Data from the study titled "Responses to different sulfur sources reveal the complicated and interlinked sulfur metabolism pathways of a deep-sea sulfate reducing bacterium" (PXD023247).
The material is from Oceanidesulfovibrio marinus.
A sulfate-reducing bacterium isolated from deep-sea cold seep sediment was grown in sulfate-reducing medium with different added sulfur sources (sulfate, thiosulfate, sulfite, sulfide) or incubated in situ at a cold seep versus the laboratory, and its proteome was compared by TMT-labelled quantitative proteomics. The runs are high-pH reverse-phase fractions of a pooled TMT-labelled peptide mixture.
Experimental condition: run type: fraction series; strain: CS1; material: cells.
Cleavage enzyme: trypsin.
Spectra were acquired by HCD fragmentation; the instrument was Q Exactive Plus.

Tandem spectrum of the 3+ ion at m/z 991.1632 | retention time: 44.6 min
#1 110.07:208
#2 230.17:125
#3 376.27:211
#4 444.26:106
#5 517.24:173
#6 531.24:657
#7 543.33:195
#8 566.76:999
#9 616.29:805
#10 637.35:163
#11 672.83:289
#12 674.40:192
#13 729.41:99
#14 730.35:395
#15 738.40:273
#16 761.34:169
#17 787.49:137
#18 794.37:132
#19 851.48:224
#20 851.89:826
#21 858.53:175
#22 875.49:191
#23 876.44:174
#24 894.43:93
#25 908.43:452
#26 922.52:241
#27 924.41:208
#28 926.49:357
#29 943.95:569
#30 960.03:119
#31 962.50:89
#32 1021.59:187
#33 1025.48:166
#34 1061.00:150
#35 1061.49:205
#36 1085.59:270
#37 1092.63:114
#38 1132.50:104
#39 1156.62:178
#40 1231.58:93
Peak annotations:
110.07 immonium H
230.17 cleaved tag
376.27 y1
531.24 b7²⁺
566.76 b8²⁺
616.29 b9²⁺
637.35 y3
672.83 b10²⁺
674.40 y4-CH4SO
730.35 b11²⁺
738.40 y4
761.34 b5
787.49 y5-CH4SO
794.37 b12²⁺
851.48 y5
851.89 b13²⁺
858.53 y6-CH4SO
908.43 b14²⁺
922.52 y6
924.41 b6
943.95 b15²⁺
1021.59 y7-CH4SO
1025.48 b16²⁺
1061.00 b17²⁺
1085.59 y7
1092.63 y8-CH4SO
1132.50 b8
1156.62 y8
1231.58 b9
What it could be:
1) [TMT6plex]-ANC[Carbamidomethyl]GEYHAVIDQDLAYALTNM[Oxidation]K[TMT6plex] 0.99
Modified residues: a TMT 6/10/11-plex tag on the N-terminus, carbamidomethylation on C3, oxidation on M21 and a TMT 6/10/11-plex tag on K22; Chemical formula: C123[13C]8H205N31[15N]2O41S2; Calculated mass: 2970.4621 Da; Backbone bonds with an ion: 16 of 21; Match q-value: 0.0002; Measured neutral mass: 2970.468 Da; Residues the ladder does not order: A1-E5, N20-M21